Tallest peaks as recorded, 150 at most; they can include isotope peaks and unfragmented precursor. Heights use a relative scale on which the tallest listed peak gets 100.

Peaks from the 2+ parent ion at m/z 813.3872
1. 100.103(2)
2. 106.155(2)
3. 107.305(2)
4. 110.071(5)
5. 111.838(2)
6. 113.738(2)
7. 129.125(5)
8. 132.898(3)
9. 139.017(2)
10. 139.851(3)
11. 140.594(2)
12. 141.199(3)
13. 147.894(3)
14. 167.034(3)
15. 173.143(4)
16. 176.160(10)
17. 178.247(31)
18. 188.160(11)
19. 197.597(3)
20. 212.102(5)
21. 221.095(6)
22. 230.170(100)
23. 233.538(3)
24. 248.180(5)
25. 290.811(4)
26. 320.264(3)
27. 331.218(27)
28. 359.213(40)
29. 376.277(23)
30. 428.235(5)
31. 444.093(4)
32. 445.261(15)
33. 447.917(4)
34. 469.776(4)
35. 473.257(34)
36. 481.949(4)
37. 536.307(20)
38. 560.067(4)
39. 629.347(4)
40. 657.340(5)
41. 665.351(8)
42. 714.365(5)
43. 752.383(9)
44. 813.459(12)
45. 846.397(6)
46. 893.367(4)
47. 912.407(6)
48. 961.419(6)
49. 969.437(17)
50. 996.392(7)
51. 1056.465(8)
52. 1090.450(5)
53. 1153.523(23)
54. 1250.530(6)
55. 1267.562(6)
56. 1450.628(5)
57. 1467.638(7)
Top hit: (tmt)-ENPSGC(cam)SEC(cam)K(tmt)
Posterior probability: 0.99
Chemical formula: C59[13C]8H110N16[15N]2O24S2 | Mass error: +0.5 ppm | Intensity explained: 67% | Bond coverage: 9 of 9 | From protein: Laminin subunit alpha-3 (LAMA3, Q16787) | Organism: Homo sapiens
Ions assigned:
129.125: reporter ion
212.102: int(NP)
230.170: intact tag
331.218: a1
359.213: b1
376.277: y1
445.261: a2
473.257: b2
536.307: y2
629.347: a4
657.340: b4
665.351: y3
714.365: b5
752.383: y4
912.407: y5
961.419: b7
969.437: y6
1056.465: y7
1153.523: y8
1250.530: y9-NH3
1267.562: y9

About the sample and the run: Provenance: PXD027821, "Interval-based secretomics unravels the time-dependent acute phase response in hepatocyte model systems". Sample from Homo sapiens. Conditions of this sample: material: secretome (cell culture supernatant). Peptides were produced with trypsin as the protease. Analysis was carried out on Q Exactive.